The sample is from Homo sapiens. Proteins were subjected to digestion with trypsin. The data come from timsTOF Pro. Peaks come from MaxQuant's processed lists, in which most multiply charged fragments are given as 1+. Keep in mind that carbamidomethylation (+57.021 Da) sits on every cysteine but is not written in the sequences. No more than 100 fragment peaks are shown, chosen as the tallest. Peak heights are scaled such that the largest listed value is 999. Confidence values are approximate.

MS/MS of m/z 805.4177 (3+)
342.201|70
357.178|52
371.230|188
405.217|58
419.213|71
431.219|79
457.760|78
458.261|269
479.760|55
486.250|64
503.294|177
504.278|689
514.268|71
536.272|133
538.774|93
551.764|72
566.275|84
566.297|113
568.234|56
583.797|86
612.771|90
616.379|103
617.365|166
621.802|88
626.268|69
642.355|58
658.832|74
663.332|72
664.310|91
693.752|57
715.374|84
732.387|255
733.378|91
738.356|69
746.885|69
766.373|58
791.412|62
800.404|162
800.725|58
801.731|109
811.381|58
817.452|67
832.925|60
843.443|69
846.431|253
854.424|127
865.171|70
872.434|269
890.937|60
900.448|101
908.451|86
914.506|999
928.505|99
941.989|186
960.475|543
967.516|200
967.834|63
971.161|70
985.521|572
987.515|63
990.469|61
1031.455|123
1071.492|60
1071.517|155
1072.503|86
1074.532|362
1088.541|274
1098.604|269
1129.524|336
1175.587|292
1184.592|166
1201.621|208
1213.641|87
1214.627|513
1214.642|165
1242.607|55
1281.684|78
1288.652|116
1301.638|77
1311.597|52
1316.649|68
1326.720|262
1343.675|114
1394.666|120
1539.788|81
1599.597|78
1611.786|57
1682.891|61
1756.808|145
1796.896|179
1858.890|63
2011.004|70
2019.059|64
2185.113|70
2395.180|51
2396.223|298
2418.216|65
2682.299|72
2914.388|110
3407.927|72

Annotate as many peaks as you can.
504.278 is y4, 617.365 is y5 +I, 732.387 is y6 +D, 846.431 is y7 +N, 960.475 is y8 +N, 1088.541 is y9 +Q, 1201.621 is y10 +L, 1316.649 is y11 +D, 658.832 is y11^2, 715.374 is y12^2 +L, 371.230 is b3 +KEI, 458.261 is b4 +S, 872.434 is b8, 985.521 is b9 +L, 1098.604 is b10 +L, 1213.641 is b11 +D, 1326.720 is b12 +L, 1682.891 is b15 +QNN, 1071.517 is y9-NH3, 1184.592 is y10-NH3, 854.424 is b8-H2O, 967.516 is b9-H2O, 832.925 is b15-H2O^2, 890.937 is b16-NH3^2, 342.201 is internal LLD, 357.178 is internal DLQ

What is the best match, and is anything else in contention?
1. KEISPDTTLLDLQNNDISELR [0.99]

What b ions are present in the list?
b3, b4, b8, b9, b10, b11, b12 and b15.

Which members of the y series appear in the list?
y4, y5, y6, y7, y8, y9, y10, y11 and y12.

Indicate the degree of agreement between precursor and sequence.
Compared with the calculated m/z (805.4185), the error amounts to -1.0 ppm.